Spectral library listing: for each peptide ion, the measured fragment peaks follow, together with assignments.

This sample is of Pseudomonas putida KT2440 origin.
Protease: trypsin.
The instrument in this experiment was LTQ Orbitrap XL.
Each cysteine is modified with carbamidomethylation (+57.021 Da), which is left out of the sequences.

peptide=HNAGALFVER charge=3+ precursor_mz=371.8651
86.097 100 imm(L/I)
89.060 12
110.072 27 imm(H)
120.081 77 imm(F)
129.102 3
133.086 11
157.134 13 int. AL-28
175.119 31 y(1)
185.129 9 int. AL
252.110 6 b(2)
285.009 29
304.161 14 y(2)
355.070 36
380.168 3 b(4)
403.230 41 y(3)
451.206 43 b(5)
460.289 7
550.298 40 y(4)
559.358 13
564.284 10 b(6)
Conf.: 0.99